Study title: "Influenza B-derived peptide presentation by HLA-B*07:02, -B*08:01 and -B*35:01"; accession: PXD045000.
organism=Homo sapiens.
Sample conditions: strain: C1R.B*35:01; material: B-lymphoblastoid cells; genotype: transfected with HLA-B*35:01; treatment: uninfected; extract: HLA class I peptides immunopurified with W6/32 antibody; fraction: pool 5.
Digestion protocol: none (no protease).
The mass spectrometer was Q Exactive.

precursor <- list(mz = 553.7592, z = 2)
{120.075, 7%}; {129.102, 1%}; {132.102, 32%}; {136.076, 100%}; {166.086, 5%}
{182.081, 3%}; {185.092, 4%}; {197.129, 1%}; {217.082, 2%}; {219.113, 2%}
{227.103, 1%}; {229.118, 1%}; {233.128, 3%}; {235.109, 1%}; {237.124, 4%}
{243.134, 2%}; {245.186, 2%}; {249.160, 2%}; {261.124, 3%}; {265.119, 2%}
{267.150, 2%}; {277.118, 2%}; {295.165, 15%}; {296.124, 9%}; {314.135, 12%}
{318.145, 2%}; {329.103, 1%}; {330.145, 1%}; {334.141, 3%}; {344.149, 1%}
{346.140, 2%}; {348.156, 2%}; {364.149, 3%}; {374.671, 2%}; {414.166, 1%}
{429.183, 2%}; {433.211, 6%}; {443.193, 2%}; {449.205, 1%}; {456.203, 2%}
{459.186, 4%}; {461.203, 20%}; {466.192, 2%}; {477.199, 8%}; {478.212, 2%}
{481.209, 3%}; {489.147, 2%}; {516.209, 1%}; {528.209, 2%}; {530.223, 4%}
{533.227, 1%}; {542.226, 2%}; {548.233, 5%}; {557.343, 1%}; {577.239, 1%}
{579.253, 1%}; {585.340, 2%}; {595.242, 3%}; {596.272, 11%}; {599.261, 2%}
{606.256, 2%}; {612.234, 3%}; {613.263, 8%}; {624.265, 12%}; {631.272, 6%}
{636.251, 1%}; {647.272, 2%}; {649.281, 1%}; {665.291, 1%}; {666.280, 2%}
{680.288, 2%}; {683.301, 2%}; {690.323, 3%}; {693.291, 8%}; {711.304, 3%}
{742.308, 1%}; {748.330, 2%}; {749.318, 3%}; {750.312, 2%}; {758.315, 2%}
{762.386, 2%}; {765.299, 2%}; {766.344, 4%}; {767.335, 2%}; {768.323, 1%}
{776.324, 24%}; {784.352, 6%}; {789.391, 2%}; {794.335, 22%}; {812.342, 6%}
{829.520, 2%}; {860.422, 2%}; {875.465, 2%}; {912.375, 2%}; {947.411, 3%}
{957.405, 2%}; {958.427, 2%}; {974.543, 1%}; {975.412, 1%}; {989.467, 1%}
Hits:
* YPSEFSTYL | 0.99
Modified residues: none | Molecular formula: C53H71N9O17 | Error: +6.4 ppm | Share of listed intensity explained: 65%
Assignments: 132.102 (y(1)) | 136.076 (Y immonium) | 185.092 (internal-PS) | 217.082 (internal-SE) | 233.128 (a(2)) | 235.109 (internal-FS) | 237.124 (internal-TY-CO) | 261.124 (b(2)) | 265.119 (internal-TY) | 277.118 (internal-EF) | 295.165 (y(2)) | 296.124 (internal-PSE-H2O) | 314.135 (internal-PSE) | 330.145 (b(3)-H2O) | 346.140 (internal-SEF-H2O) | 348.156 (b(3)) | 364.149 (internal-SEF) | 449.205 (a(4)) | 459.186 (b(4)-H2O) | 461.203 (internal-PSEF) | 477.199 (b(4)) | 548.233 (internal-PSEFS) | 596.272 (a(5)) | 606.256 (b(5)-H2O) | 624.265 (b(5)) | 649.281 (internal-PSEFST) | 683.301 (a(6)) | 693.291 (b(6)-H2O) | 711.304 (b(6)) | 784.352 (a(7)) | 794.335 (b(7)-H2O) | 812.342 (b(7)) | 947.411 (a(8)) | 957.405 (b(8)-H2O) | 975.412 (b(8))